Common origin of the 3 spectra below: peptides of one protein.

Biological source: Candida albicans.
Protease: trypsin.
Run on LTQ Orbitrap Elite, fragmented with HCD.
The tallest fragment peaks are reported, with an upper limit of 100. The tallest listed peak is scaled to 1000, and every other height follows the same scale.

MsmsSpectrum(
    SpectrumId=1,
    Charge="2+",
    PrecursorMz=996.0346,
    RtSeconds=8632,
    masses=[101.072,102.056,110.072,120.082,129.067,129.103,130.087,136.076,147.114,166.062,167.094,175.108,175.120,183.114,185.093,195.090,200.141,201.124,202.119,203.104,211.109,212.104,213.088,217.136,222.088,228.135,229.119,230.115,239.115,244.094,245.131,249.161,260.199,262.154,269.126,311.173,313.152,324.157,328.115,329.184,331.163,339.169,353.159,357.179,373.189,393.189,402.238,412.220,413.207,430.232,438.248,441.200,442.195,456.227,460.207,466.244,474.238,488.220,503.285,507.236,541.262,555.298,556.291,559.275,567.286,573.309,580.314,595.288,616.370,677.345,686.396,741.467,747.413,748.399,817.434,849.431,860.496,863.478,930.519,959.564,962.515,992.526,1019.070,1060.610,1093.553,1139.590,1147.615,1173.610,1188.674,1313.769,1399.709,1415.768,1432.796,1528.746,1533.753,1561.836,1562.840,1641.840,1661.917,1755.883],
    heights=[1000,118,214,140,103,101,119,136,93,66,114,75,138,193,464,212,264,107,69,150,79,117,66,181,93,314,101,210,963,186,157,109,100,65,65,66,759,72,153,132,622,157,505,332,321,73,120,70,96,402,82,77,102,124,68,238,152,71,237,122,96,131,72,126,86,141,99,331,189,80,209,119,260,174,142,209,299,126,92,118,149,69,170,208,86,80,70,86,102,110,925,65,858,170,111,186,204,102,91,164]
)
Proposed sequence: TTQVEPFQTVLMINELK
Conf.: very high, 99%
Ion assignments:
Q immonium	101.072
E immonium	102.056
F immonium	120.082
y1-18	129.103
y1-17	130.087
y1	147.114
a2	175.108
b2-18	185.093
b2	203.104
y2	260.199
int TQV-18	311.173
b3-18	313.152
int TQV	329.184
b3	331.163
int QVE-18	339.169
int QVE	357.179
int PFQ	373.189
a4	402.238
b4-18	412.220
b4-17	413.207
b4	430.232
int PFQT	474.238
int MINE	488.220
y4	503.285
b5-18	541.262
b5	559.275
int PFQTV	573.309
y5	616.370
int PFQTVL	686.396
y6	747.413
y7	860.496
y8	959.564
y9	1060.610
y10	1188.674
y12-17	1415.768
y12	1432.796
y13	1561.836
y13+i	1562.840

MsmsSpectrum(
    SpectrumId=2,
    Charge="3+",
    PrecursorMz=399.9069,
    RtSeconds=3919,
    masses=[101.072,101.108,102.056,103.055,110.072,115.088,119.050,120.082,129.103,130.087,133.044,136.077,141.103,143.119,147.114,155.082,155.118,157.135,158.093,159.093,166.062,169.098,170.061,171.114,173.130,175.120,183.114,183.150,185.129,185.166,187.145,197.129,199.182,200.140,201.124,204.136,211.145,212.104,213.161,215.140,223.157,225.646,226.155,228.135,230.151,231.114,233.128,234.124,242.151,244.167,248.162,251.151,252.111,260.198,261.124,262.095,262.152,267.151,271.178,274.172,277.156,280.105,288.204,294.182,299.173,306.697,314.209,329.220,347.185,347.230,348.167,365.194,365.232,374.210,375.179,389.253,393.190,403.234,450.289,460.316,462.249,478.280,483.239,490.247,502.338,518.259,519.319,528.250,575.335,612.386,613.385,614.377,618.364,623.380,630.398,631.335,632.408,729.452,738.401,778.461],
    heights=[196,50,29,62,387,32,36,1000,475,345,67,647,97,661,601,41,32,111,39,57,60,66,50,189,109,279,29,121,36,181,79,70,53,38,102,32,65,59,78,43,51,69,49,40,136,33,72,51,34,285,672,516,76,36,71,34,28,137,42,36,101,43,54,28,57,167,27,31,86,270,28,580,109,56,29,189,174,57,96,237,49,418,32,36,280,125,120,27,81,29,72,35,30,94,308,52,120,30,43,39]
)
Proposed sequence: LHNLPYLVTK
Conf.: very high, 99%
Ion assignments:
K immonium	101.108
H immonium	110.072
y1-18	129.103
y1-17	130.087
Y immonium	136.077
y1	147.114
a2	223.157
y2-18	230.151
y2	248.162
b2	251.151
int LVT	314.209
y3-18	329.220
b3-18	347.185
y3	347.230
b3-17	348.167
b3	365.194
int LPY	374.210
y4	460.316
int HNLP	462.249
b4	478.280
b5	575.335
y5	623.380
b6	738.401

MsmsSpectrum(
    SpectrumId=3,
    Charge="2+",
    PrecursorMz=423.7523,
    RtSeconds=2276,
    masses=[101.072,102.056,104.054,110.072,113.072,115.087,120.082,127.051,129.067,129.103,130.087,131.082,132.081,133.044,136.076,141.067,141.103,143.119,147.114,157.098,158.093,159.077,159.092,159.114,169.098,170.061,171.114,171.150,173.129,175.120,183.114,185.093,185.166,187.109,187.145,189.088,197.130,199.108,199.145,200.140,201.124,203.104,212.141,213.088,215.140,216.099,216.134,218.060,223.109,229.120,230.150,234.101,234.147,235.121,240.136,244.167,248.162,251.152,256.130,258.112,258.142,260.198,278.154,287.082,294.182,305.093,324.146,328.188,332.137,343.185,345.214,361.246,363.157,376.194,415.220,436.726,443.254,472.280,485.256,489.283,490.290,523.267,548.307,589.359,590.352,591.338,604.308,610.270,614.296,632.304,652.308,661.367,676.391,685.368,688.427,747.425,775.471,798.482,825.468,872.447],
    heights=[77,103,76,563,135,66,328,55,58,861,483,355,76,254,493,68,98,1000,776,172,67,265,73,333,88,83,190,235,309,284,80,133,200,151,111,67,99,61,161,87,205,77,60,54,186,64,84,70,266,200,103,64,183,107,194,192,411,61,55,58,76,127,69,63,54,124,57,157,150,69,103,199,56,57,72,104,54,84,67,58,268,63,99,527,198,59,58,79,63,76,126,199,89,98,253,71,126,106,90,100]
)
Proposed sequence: ASVVEITK
Conf.: very high, 99%
Ion assignments:
E immonium	102.056
y1-18	129.103
y1-17	130.087
a2	131.082
b2-18	141.067
y1	147.114
b2	159.077
a3	230.150
b3-18	240.136
y2	248.162
int VVE	328.188
y3	361.246
int SVVE	415.220
int VEIT	443.254
y4-18	472.280
y4	490.290
y5	589.359
y6	688.427

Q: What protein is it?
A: Large ribosomal subunit protein bL21m (CAALFM_C703000CA, A0A1D8PRA1).

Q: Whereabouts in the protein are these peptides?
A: LHNLPYLVTK (59-68), ASVVEITK (117-124), TTQVEPFQTVLMINELK (142-158).

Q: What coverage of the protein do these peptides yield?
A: 22% of the protein: 35 of 160 residues.